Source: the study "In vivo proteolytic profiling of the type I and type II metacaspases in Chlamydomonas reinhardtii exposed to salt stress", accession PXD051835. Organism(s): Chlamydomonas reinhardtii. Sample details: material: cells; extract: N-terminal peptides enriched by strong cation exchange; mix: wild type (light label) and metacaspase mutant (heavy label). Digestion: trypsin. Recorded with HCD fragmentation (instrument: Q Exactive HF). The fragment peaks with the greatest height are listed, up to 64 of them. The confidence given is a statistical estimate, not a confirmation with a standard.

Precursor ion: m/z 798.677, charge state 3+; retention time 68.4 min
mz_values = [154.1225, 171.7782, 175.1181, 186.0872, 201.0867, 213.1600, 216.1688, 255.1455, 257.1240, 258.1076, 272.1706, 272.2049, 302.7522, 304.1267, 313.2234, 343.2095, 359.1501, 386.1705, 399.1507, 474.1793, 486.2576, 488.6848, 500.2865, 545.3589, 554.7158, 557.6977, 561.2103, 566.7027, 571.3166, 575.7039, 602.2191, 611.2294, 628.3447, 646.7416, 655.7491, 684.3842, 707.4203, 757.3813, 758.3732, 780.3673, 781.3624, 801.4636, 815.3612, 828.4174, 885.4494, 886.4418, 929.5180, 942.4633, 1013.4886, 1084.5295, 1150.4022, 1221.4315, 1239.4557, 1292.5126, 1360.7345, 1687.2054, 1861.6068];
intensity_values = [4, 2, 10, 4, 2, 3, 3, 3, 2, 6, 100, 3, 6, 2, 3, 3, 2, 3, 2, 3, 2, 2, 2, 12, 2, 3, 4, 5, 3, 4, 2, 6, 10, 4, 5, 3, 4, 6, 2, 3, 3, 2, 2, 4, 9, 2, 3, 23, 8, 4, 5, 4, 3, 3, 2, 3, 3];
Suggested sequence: AADTDSGSDSSSSAAAAGGAEGALDPR 99%
Modifications: none; Formula: C92H148N30O45; Calculated mass: 2393.0215 Da; Cleavages seen: 16 of 26; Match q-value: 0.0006; Neutral mass: 2393.009 Da; Order taken from the database: A1-D3, G7-A14, L24-D25
Marked peaks: 175.1181 [y1 +R]; 272.1706 [y2 +P]; 500.2865 [y4 +LD]; 571.3166 [y5 +A]; 628.3447 [y6 +G]; 757.3813 [y7 +E]; 828.4174 [y8 +A]; 885.4494 [y9 +G]; 942.4633 [y10 +G]; 1013.4886 [y11 +A]; 1084.5295 [y12 +A]; 258.1076 [b3 +AAD]; 359.1501 [b4 +T]; 474.1793 [b5 +D]; 561.2103 [b6 +S]; 1239.4557 [b14]; 255.1455 [y2-NH3]; 1150.4022 [b13-H2O]; 1221.4315 [b14-H2O]; 186.0872 [AGG internal]; 201.0867 [AE internal]; 257.1240 [AAGG internal]